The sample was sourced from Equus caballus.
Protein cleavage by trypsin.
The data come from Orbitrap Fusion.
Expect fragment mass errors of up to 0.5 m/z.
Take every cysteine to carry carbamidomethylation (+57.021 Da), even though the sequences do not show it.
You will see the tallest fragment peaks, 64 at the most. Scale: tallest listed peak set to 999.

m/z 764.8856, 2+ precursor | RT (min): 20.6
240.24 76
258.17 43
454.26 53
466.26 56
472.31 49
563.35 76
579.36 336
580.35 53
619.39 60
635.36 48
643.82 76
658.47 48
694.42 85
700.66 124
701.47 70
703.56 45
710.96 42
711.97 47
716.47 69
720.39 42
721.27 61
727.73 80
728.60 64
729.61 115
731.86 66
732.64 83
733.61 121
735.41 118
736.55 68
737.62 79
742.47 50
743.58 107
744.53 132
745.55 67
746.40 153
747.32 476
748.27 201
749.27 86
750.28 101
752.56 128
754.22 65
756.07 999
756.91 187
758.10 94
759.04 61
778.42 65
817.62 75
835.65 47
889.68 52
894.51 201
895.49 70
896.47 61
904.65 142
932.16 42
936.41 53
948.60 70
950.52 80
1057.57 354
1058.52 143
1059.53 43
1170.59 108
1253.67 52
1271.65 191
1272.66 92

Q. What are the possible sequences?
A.
* EKTIYEADLQYR, near certain

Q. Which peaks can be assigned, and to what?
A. 466.26 -> y3 | 579.36 -> y4 | 694.42 -> y5 | 894.51 -> y7 | 1057.57 -> y8 | 1170.59 -> y9 | 1271.65 -> y10 | 700.66 -> y11 2+ | 258.17 -> b2 | 472.31 -> b4 | 635.36 -> b5 | 950.52 -> b8 | 1253.67 -> y10-H2O | 240.24 -> b2-H2O | 454.26 -> b4-H2O | 746.40 -> b6-H2O | 747.32 -> b6-NH3 or y6-H2O | 756.07 -> prec-H2O 2+ | 580.35 -> y4 iso1 | 895.49 -> y7 iso1 | 1058.52 -> y8 iso1 | 1272.66 -> y10 iso1

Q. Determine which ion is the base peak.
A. m/z 756.07 = prec-H2O 2+; the whole peptide after loss of water.

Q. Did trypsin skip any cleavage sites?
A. Yes, 1; the enzyme did not cut after K2.

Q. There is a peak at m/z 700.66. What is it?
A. Ion: y11 2+. m/z: 700.66. Corresponds to the last 11 residues (KTIYEADLQYR), charge 2+.